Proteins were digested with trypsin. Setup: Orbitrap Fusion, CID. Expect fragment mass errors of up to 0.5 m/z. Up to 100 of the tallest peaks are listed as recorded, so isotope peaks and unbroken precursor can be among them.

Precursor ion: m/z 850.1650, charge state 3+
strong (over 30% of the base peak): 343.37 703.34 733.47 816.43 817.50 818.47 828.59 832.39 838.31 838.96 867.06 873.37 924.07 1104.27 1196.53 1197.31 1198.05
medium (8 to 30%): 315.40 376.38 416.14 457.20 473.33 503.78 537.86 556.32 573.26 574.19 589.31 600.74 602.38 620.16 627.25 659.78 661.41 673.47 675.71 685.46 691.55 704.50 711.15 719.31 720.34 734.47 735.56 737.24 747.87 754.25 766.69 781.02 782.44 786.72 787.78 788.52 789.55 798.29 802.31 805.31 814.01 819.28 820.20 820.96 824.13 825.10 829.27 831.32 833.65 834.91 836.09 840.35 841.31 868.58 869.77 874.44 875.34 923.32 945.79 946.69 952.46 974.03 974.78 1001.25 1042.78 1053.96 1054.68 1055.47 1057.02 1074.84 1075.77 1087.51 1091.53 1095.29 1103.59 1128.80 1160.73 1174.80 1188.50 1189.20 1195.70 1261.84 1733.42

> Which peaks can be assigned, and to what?
376.38: y1 +K[TMT6plex] | 733.47: y2 +K[TMT6plex] | 473.33: y4++ +VL | 537.86: y5++ +E | 711.15: y8++ +C[Carbamidomethyl]SV | 838.96: y11++ +PAS | 867.06: y12++ +G | 974.03: y14++ +TI | 1053.96: y15++ +C[Carbamidomethyl] | 1103.59: y16++ +V | 602.38: b3 +[TMT6plex]-IVC[Carbamidomethyl] | 703.34: b4 +T | 816.43: b5 +I | 873.37: b6 +G | 802.31: b13++ | 828.59: y3-H2O | 952.46: b7-H2O | 704.50: b4 M+1 | 734.47: y2 M+1 | 874.44: b6 M+1

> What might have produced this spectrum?
[TMT6plex]-IVC[Carbamidomethyl]TIGPASC[Carbamidomethyl]SVEVLK[TMT6plex]K[TMT6plex]
Estimated confidence: near certain
Lower-ranked matches: -

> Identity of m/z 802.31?
m/z 802.31 corresponds to b13++, i.e. the first 13 residues (IVCTIGPASCSVE), charge 2+.